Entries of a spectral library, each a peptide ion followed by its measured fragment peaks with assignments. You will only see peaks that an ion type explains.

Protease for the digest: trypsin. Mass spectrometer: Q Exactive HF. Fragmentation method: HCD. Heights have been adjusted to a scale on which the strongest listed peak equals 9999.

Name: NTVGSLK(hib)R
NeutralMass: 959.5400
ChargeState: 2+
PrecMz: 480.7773
peak_mz: [173.128,175.119,183.113,188.103,198.087,199.071,201.124,216.098,297.156,298.140,315.166,372.224,389.249,471.773,502.334,589.368,628.376,629.366,646.388,745.456,846.505]
y: [542,749,270,2330,1422,261,224,2732,1163,177,527,104,402,291,520,1125,266,161,9999,5610,177]
annotation: ["int(TV-CO)","y1","int(TV-H2O)","a2","b2-H2O","b2-NH3","int(TV)","b2","b3-H2O","b3-NH3","b3","y2-NH3","y2","p-H2O++","y3","y4","y5-H2O","y5-NH3","y5","y6","y7"]
Estimated confidence: probable

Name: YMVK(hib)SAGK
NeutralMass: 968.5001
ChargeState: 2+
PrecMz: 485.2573
peak_mz: [186.124,204.134,267.116,275.172,284.161,295.111,302.172,314.207,338.205,344.194,355.198,362.204,373.209,383.229,394.179,401.240,403.727,430.229,445.248,472.277,558.324,576.336,657.396,675.404,788.433,806.445]
y: [277,908,7934,856,109,2690,187,642,663,194,204,3047,231,171,174,311,284,105,300,140,371,3813,471,9999,185,3684]
annotation: ["y2-H2O","y2","a2","y3","int(K(hib)S-H2O)","b2","int(K(hib)S)","int(VK(hib))","y6++","y4-H2O","int(K(hib)SA-H2O)","y4","int(K(hib)SA)","int(VK(hib)S-H2O)","b3","int(VK(hib)S)","y7++","int(K(hib)SAG)","int(MVK(hib))","int(VK(hib)SA)","y5-H2O","y5","y6-H2O","y6","y7-H2O","y7"]
Estimated confidence: probable

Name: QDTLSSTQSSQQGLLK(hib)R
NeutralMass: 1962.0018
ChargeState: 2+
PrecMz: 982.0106
peak_mz: [175.119,226.083,244.093,317.146,327.130,328.114,330.165,345.140,389.251,430.229,440.214,441.198,458.227,502.335,527.246,528.230,545.256,615.421,672.442,715.326,800.499,928.554,973.005,1015.591,1102.625,1230.680,1331.728,1401.738,1418.760,1461.683,1488.770,1505.793,1618.866,1719.917]
y: [5244,812,3264,763,2988,1108,809,4306,4018,720,2084,2007,1233,6093,868,2705,1518,997,5361,1385,3991,2464,4824,5517,9999,5820,5248,948,6830,702,1212,8412,1998,987]
annotation: ["y1","b2-H2O","b2","a3","b3-H2O","b3-NH3","int(DTL)","b3","y2","a4","b4-H2O","b4-NH3","b4","y3","b5-H2O","b5-NH3","b5","y4","y5","b7-H2O","y6","y7","p-H2O++","y8","y9","y10","y11","y12-NH3","y12","b14","y13-NH3","y13","y14","y15"]
Estimated confidence: probable

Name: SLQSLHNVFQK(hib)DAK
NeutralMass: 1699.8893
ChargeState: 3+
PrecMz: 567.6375
peak_mz: [173.128,200.139,201.123,216.098,218.150,251.150,311.170,320.171,329.181,333.177,338.181,452.225,466.242,547.309,586.807,605.293,643.348,643.849,657.352,658.342,675.366,686.866,733.381,733.874,741.889,742.384,750.894,780.395,822.435,879.464,921.500,1035.547,1155.576,1172.603]
y: [9999,393,2223,243,4323,197,241,191,288,1200,265,216,296,616,571,376,197,280,246,389,666,728,415,376,1078,2018,1027,307,1431,340,397,1005,385,311]
annotation: ["a2","y2-H2O","b2","int(QS)","y2","int(LH)","b3-H2O","int(SLH-H2O)","b3","y3","int(SLH)","int(SLHN)","int(QSLH)","y4","y9++","int(FQK(hib)D)","y10++","y10++ isotope","y5-H2O","y5-NH3","y5","y11++","b12-H2O++","b12-NH3++","y12-H2O++","b12++","y12++","b7","y6","b8","y7","y8","y9-NH3","y9"]
Estimated confidence: probable

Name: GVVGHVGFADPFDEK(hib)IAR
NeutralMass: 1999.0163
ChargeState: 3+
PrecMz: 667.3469
peak_mz: [157.097,175.119,217.133,245.128,246.156,294.156,359.240,360.155,393.224,422.250,450.246,459.208,489.197,521.320,522.281,531.285,549.315,573.372,606.335,684.405,702.414,753.403,799.429,817.441,824.442,921.457,939.468,946.495,964.509,1036.521,1061.562,1176.583,1427.653]
y: [968,2054,2152,906,2317,814,2015,1771,461,488,1645,363,316,747,734,6533,1843,2278,576,496,3488,1384,625,9999,1653,889,8285,396,4238,467,4431,385,331]
annotation: ["b2","y1","int(PF-CO)","int(PF)","y2","int(VGH)","y3","int(DPF)","int(VVGH)","a5","b5","int(DEK(hib))","int(PFDE)","a6","y8-H2O++","y8++","b6","y4","b7","y5-H2O","y5","b8","y6-H2O","y6","b9","b10-H2O","b10","y7-H2O","y7","b11","y8","y9","b14"]
Estimated confidence: probable